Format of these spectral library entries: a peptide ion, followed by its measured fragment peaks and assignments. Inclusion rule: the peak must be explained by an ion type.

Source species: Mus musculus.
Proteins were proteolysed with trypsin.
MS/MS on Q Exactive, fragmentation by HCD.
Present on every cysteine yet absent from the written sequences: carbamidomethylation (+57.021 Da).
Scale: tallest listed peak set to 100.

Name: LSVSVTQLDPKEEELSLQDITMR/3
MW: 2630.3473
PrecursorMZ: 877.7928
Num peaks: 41
183.111 16 b2-H2O
187.106 22 int. SV
187.142 16 int. IT-CO
197.127 19 int. IT-H2O
201.122 58 b2
215.137 15 int. IT
226.154 33 int. PK
229.116 7 int. LD
230.112 30 int. TQ
242.148 14 int. QL
244.090 15 int. QD
282.180 38 b3-H2O
288.153 8 int. SVT
343.197 7 int. TQL
355.195 19 int. PKE
369.212 39 b4-H2O
387.221 18 b4
407.206 29 y3
458.224 16 int. TQLD
520.289 34 y4
613.282 17 int. PKEEE
635.316 42 y5
726.364 29 int. PKEEEL
763.373 61 y6
835.922 9 y14-H2O^2
836.413 8 y14-NH3^2
844.924 100 y14^2
943.495 15 b9
963.488 83 y8
1073.528 23 y18^2
1074.033 36 y18^2 M+1
1076.576 28 y9
1123.059 7 y19^2
1166.581 36 y20^2
1205.612 30 y10
1259.640 7 y22^2
1334.662 26 y11
1463.709 26 y12
1555.779 7 b14
1688.850 50 y14
1803.852 16 y15
Probability correct: 0.99

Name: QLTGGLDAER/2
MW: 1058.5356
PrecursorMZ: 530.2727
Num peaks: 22
74.060 19 T immonium
84.044 20 E-H2O immonium
86.096 100 L/I immonium
88.039 6 D immonium
101.071 21 a1
102.055 15 E immonium
112.087 7 R-NH3 immonium
158.091 6 y1-NH3
175.118 38 y1
214.153 9 a2
216.097 2 int. TGG
224.138 3 b2-H2O
225.122 5 b2-NH3
242.148 6 b2
316.112 2 int. DAE
375.197 8 y3
490.218 3 y4
521.267 3 p-H2O^2
521.768 3 p-NH3^2
660.323 6 y6
717.349 9 y7
818.398 16 y8
Probability correct: 0.99